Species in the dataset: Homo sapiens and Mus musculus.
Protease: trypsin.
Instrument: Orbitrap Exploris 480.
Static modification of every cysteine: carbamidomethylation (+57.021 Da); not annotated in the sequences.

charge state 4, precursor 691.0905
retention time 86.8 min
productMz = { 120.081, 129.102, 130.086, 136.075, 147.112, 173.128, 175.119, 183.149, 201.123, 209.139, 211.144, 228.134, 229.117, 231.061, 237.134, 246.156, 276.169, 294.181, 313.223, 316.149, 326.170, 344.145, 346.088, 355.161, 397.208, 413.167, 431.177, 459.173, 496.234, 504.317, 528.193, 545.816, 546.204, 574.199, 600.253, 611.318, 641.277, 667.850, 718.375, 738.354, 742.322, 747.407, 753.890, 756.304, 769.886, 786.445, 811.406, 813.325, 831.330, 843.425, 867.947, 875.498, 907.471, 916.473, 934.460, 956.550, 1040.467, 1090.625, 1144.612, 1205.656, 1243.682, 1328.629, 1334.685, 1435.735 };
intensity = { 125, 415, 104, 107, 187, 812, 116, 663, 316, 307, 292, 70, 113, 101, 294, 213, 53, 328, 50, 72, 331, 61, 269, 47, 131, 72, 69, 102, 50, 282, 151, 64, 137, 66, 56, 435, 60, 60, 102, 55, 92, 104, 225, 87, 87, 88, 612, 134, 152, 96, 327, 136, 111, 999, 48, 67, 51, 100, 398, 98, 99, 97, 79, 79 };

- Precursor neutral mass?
  The expression (m/z − 1.00728) × 4 evaluates to 2760.333 Da.

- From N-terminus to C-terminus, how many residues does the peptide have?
  25 residues.

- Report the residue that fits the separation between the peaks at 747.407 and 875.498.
  The match is lysine (K): gap 128.091, residue mass 128.095.

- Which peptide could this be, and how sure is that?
  SLDDDLDGVPLDATEDSKKNEPIFK, 0.99

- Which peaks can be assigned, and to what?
  - 120.081: F immonium
- 129.102: y1-H2O
- 130.086: y1-NH3
- 147.112: y1
- 173.128: a2
- 183.149: internal PL-CO
- 201.123: b2
- 211.144: internal PL
- 229.117: internal LD
- 231.061: internal DD
- 276.169: y2-H2O
- 294.181: y2
- 316.149: b3
- 326.170: internal PLD
- 344.145: internal LDD
- 346.088: internal DDD
- 397.208: internal PLDA
- 413.167: b4-H2O
- 431.177: b4
- 459.173: internal LDDD
- 504.317: y4
- 528.193: b5-H2O
- 545.816: y9++
- 546.204: b5
- 611.318: y16+++
- 641.277: b6-H2O
- 667.850: y11++
- 718.375: y12++
- 747.407: y6
- 753.890: y13++
- 756.304: b7-H2O
- 811.406: y14++
- 813.325: b8-H2O
- 831.330: b8
- 867.947: y15++
- 875.498: y7
- 907.471: y16-H2O++
- 916.473: y16++
- 1090.625: y9
- 1205.656: y10
- 1334.685: y11
- 1435.735: y12

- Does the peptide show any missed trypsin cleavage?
  2 found, after K18 and K19.

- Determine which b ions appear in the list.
  b2, b3, b4, b5 and b8.